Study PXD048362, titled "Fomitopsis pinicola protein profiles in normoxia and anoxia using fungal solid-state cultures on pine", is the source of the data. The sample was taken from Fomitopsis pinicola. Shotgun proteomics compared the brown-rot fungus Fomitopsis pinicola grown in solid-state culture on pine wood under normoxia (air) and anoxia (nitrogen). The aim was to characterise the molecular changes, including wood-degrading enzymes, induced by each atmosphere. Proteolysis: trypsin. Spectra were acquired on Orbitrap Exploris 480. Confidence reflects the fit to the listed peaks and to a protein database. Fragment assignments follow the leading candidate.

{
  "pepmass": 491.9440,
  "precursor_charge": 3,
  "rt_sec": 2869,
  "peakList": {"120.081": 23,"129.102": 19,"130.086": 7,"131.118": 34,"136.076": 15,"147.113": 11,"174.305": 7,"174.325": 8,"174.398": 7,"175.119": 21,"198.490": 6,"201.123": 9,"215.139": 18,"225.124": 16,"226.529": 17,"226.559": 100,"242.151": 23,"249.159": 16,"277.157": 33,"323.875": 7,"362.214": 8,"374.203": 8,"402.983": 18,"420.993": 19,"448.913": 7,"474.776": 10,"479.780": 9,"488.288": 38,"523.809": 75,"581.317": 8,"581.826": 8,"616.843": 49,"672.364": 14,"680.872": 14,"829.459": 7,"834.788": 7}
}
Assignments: y1 = 175.119; y8++ = 488.288; y9++ = 523.809; y10++ = 581.317; y11++ = 616.843; y12++ = 680.872; b2 = 242.151; y8-NH3++ = 479.780; y12-NH3++ = 672.364; b2-NH3 = 225.124; imm F = 120.081
Interpretation: LQADAPTSVIFRR
Probability correct: 99%
Mods: none
Formula: C65H108N20O19
Monoisotopic mass: 1472.8100 Da
Mass error: +0.1 ppm
Source protein: Galactose mutarotase-like protein (FOMPIDRAFT_1155225, S8ER19)
Position in protein: 138-150
Measured neutral mass: 1472.810 Da
Order taken from the database: P6-R12